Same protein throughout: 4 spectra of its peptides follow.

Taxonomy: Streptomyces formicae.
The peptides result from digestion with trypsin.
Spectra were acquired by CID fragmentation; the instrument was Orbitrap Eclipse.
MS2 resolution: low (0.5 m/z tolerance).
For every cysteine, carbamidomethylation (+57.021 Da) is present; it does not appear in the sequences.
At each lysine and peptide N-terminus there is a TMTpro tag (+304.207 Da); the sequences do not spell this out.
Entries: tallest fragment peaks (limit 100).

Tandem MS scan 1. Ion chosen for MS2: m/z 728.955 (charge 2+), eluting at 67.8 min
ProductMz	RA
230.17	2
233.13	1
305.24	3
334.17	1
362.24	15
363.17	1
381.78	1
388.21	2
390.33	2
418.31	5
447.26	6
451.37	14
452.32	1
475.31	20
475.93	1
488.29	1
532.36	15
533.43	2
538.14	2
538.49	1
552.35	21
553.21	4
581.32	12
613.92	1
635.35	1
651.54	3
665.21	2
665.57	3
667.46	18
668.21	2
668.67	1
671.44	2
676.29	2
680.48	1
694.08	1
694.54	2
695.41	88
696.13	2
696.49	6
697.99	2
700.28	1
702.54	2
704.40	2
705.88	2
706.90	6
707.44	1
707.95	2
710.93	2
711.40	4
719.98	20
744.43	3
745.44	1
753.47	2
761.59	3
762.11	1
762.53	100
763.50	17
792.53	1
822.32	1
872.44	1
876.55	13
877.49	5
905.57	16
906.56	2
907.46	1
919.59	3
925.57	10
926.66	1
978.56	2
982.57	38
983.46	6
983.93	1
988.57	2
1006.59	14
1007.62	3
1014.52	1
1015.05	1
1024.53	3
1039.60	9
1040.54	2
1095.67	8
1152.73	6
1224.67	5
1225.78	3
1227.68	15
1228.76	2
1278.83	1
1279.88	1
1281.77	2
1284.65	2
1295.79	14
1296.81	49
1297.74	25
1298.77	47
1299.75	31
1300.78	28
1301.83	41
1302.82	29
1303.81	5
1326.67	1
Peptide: LYPQLSK
Confidence: 98%
Not ruled out: none close
Assignments: 418.31 [b1], 451.37 [y1], 452.32 [y1+i], 538.14 [y2], 581.32 [b2], 651.54 [y3], 719.98 [parent-H2O²⁺], 761.59 [y4-H2O], 762.53 [y4-NH3], 763.50 [y4-NH3+i], 876.55 [y5], 877.49 [y5+i], 919.59 [b5], 1006.59 [b6], 1007.62 [b6+i], 1039.60 [y6], 1040.54 [y6+i]

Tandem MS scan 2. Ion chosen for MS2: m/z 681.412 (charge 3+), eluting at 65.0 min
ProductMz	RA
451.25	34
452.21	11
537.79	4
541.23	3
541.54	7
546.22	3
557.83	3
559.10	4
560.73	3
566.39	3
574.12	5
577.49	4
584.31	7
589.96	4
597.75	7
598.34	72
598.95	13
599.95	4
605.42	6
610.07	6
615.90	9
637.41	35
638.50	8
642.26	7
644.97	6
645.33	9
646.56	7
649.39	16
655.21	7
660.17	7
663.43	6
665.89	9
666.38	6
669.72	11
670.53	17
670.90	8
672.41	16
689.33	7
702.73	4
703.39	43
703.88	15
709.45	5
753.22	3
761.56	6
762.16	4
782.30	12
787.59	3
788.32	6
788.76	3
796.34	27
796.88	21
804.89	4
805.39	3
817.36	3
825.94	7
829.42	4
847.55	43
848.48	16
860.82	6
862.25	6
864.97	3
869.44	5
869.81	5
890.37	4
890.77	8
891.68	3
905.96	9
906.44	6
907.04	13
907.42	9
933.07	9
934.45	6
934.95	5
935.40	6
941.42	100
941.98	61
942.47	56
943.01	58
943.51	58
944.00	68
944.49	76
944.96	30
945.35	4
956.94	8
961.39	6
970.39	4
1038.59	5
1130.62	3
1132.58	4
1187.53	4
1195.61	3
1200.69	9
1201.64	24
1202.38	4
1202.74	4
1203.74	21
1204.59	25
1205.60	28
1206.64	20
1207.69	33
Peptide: SGAEKNPLWK
Confidence: 99%
Not ruled out: none close
Assignments: 451.25 [y1], 452.21 [y1+i], 598.34 [b6²⁺], 637.41 [y2], 638.50 [y2+i], 649.39 [b4], 703.39 [b8²⁺], 796.34 [b9²⁺], 847.55 [y4], 848.48 [y4+i], 1195.61 [b6]

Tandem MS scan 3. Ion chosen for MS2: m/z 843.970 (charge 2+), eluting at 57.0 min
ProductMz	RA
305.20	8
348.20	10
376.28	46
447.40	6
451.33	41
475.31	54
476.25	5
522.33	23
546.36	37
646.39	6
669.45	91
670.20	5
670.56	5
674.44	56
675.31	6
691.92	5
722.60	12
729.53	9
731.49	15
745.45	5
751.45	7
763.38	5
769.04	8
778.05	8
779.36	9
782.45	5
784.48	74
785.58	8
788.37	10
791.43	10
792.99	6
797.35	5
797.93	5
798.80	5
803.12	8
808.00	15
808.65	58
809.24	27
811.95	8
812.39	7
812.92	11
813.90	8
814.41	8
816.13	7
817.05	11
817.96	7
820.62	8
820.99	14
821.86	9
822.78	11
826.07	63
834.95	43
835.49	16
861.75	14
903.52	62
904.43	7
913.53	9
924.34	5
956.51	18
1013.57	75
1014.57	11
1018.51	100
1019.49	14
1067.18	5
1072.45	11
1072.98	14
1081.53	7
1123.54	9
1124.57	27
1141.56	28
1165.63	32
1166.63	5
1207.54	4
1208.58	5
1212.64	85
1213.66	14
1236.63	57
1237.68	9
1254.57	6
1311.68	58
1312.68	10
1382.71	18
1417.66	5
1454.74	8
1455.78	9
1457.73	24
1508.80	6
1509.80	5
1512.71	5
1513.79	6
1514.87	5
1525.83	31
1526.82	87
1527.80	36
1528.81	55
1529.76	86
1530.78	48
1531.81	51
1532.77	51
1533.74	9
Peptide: AVAQGGDDFAK
Confidence: 99%
Not ruled out: none close
Assignments: 348.20 [a1], 376.28 [b1], 447.40 [a2], 451.33 [y1], 475.31 [b2], 476.25 [b2+i], 522.33 [y2], 546.36 [b3], 646.39 [a4], 669.45 [y3], 674.44 [b4], 675.31 [b4+i], 731.49 [b5], 784.48 [y4], 785.58 [y4+i], 788.37 [b6], 834.95 [parent-H2O²⁺], 903.52 [b7], 904.43 [b7+i], 956.51 [y6], 1013.57 [y7], 1014.57 [y7+i], 1018.51 [b8], 1019.49 [b8+i], 1123.54 [y8-H2O], 1124.57 [y8-NH3], 1141.56 [y8], 1165.63 [b9], 1166.63 [b9+i], 1208.58 [a10], 1212.64 [y9], 1213.66 [y9+i], 1236.63 [b10], 1237.68 [b10+i], 1311.68 [y10], 1312.68 [y10+i]

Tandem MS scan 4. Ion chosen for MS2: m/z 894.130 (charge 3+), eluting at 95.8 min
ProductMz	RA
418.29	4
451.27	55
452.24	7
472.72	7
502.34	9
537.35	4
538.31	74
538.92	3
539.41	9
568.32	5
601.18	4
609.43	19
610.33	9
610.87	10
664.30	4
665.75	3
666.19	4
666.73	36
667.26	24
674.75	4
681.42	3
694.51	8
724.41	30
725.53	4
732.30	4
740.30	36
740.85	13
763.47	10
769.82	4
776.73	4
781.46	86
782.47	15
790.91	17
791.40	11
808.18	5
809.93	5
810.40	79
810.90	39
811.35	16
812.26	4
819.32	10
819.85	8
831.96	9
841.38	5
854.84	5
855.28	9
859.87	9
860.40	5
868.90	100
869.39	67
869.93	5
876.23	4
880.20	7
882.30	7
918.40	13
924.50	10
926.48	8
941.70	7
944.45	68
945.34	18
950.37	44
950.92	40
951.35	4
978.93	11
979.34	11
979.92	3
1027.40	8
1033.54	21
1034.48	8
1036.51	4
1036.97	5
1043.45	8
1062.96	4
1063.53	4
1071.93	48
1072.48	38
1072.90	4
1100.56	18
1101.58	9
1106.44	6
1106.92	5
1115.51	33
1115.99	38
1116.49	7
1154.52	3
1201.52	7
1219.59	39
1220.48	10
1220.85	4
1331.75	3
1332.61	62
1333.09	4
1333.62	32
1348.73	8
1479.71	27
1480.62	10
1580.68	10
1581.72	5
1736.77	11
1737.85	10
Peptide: IDQADADWIFTGVYGDASK
Confidence: 99%
Not ruled out: none close
Assignments: 418.29 [b1], 451.27 [y1], 452.24 [y1+i], 472.72 [y6²⁺], 538.31 [y2], 609.43 [y3], 610.33 [y3+i], 666.73 [b9²⁺], 674.75 [y10²⁺], 724.41 [y4], 725.53 [y4+i], 740.30 [b10²⁺], 763.47 [y5-H2O], 781.46 [y5], 782.47 [y5+i], 790.91 [b11²⁺], 810.40 [b12-H2O²⁺], 819.32 [b12²⁺], 859.87 [b13-H2O²⁺], 868.90 [b13²⁺], 918.40 [b6], 926.48 [y6-H2O], 944.45 [y6], 945.34 [y6+i], 950.37 [b14²⁺], 978.93 [b15²⁺], 1033.54 [b7], 1034.48 [b7+i], 1036.51 [b16²⁺], 1043.45 [y7], 1062.96 [b17-H2O²⁺], 1071.93 [b17²⁺], 1100.56 [y8], 1101.58 [y8+i], 1115.99 [b18²⁺], 1219.59 [b8], 1220.48 [b8+i], 1332.61 [b9], 1348.73 [y10], 1479.71 [b10], 1480.62 [b10+i], 1580.68 [b11], 1581.72 [b11+i], 1736.77 [b13], 1737.85 [b13+i]

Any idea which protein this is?
Iron(III) dicitrate transport system, periplasmic iron-binding protein FecB (KY5_2361c, A0A291Q6N9).

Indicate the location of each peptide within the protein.
AVAQGGDDFAK (49-59), LYPQLSK (169-175), IDQADADWIFTGVYGDASK (283-301), SGAEKNPLWK (305-314).

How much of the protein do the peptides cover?
Covered: 47 of 353 residues = 13%.